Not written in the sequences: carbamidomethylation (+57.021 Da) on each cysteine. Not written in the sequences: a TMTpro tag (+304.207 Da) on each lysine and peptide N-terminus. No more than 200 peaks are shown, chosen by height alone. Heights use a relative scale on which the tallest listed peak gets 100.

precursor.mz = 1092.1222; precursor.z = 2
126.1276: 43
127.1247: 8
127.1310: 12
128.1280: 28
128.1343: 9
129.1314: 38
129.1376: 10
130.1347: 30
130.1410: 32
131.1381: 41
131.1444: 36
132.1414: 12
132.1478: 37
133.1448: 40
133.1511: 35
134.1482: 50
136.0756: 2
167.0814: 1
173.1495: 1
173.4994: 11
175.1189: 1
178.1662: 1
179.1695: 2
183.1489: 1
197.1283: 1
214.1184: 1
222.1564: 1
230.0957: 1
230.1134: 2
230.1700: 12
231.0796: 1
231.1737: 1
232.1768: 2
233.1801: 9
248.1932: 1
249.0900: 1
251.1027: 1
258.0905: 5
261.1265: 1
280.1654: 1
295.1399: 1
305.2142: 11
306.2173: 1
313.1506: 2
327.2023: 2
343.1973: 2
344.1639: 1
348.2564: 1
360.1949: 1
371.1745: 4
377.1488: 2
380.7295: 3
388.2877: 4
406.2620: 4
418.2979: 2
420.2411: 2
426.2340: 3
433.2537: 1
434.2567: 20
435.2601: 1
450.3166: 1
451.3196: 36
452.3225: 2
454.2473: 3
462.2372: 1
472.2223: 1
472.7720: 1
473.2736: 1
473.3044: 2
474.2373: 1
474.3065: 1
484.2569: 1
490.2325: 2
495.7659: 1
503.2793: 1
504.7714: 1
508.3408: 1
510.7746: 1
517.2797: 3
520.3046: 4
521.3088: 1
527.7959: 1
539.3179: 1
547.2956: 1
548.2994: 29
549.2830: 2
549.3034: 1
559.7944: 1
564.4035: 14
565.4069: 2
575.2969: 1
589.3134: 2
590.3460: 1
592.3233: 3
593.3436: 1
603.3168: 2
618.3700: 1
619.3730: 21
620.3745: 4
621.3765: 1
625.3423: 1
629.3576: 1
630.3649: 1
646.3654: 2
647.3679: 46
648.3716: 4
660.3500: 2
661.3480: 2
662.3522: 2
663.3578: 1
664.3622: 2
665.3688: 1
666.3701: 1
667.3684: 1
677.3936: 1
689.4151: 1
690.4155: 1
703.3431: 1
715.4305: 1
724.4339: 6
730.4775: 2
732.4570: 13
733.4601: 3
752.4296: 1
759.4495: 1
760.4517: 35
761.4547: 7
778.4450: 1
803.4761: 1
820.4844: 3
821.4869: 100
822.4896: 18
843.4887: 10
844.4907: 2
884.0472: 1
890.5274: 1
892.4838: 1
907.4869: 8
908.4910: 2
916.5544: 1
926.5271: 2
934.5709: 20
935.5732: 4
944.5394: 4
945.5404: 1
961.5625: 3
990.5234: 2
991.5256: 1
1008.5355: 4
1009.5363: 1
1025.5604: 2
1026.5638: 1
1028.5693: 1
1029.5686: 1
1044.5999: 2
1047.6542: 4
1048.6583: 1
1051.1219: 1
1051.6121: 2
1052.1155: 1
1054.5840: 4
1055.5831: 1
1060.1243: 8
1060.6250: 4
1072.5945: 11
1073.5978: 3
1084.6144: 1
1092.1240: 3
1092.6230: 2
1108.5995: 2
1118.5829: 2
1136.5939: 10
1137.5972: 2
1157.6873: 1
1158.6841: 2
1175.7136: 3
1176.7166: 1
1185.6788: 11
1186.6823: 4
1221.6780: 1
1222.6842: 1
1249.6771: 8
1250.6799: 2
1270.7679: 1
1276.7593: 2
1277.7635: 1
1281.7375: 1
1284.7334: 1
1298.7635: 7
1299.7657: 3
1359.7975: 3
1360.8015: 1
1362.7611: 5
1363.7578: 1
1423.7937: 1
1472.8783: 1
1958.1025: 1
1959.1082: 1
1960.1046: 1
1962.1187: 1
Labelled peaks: y1+ (451.3196), y2+ (564.4035), y3+ (724.4339), y4+ (821.4869), y5+ (934.5709), y6+ (1047.6542), y7+ (1175.7136), y8+ (1276.7593), y9+ (1423.7937), b1+ (434.2567), b2+ (548.2994), b3+ (647.3679), b4+ (760.4517), b5+ (907.4869), b6+ (1008.5355), b7+ (1136.5939), b8+ (1249.6771), b9+ (1362.7611), y4-H2O+ (803.4761), y7-NH3+ (1158.6841), y9-CH4SO+ (1359.7975), y10-CH4SO+ (1472.8783), b3-H2O+ (629.3576), b5-CH4SO+ (843.4887), b6-CH4SO+ (944.5394), b6-H2O+ (990.5234), b7-CH4SO+ (1072.5945), b7-H2O+ (1118.5829), b8-CH4SO+ (1185.6788), b9-CH4SO+ (1298.7635), a1+ (406.2620), a2+ (520.3046), a3+ (619.3730), a4+ (732.4570), a7+ (1108.5995), a8+ (1221.6780), parent-CH4SO++ (1060.1243), parent++ (1092.1240), internal NV (214.1184), internal PC-CO (230.0957), internal TQ (230.1134), internal M(ox)T-H2O (231.0796), internal M(ox)T (249.0900), internal PC (258.0905), internal IM(ox) (261.1265), internal NVI (327.2023), internal TQI (343.1973), internal VIM(ox) (360.1949), internal LPC (371.1745), internal M(ox)TQ (377.1488), internal NVIM(ox) (474.2373), internal ILPC (484.2569), internal IM(ox)TQ (490.2325), intact tag (305.2142), tag reporter (126.1276), tag reporter (127.1247), tag reporter (127.1310), tag reporter (128.1280), tag reporter (128.1343), tag reporter (129.1314), tag reporter (129.1376), tag reporter (130.1347), tag reporter (130.1410), tag reporter (131.1381), tag reporter (131.1444), tag reporter (132.1414), tag reporter (132.1478), tag reporter (133.1448), tag reporter (133.1511), tag reporter (134.1482), intact tag 13C (306.2173), b1+ 13C (435.2601), y1+ 13C (452.3225), a2+ 13C (521.3088), b2+ 13C (549.3034), y2+ 13C (565.4069), a3+ 13C (620.3745), a3+ 13C2 (621.3765), b3+ 13C (648.3716), a4+ 13C (733.4601), b4+ 13C (761.4547), y4+ 13C (822.4896), b5-CH4SO+ 13C (844.4907), b5+ 13C (908.4910), y5+ 13C (935.5732), b6-CH4SO+ 13C (945.5404), b6-H2O+ 13C (991.5256), b6+ 13C (1009.5363), y6+ 13C (1048.6583), parent-CH4SO++ 13C (1060.6250), b7-CH4SO+ 13C (1073.5978), parent++ 13C (1092.6230), b7+ 13C (1137.5972), y7+ 13C (1176.7166), b8-CH4SO+ 13C (1186.6823), a8+ 13C (1222.6842), b8+ 13C (1250.6799), y8+ 13C (1277.7635), b9-CH4SO+ 13C (1299.7657), y9-CH4SO+ 13C (1360.8015), b9+ 13C (1363.7578)
Shortlist:
1. ENVIM(ox)TQILPCIK (99%)
Chemical formula: C84[13C]14H169N19[15N]4O27S2
Precursor mass error: -2.4 ppm
Share of listed intensity explained: 87%
Bonds covered: 12 of 12
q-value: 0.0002
Source protein: Protein phosphatase 2 scaffold subunit A alpha (Ppp2r1a, A0ABK0M661)
Taxon: Rattus norvegicus
Neutral mass: 2182.230 Da

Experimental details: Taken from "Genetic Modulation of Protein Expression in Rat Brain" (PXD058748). Sample source (organism): Rattus norvegicus. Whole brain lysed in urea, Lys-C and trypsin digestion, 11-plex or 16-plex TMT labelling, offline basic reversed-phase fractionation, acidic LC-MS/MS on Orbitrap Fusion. Recorded for this sample: material: whole brain. Proteolysis was carried out with trypsin. The instrument was Orbitrap Fusion, and the fragmentation method was HCD.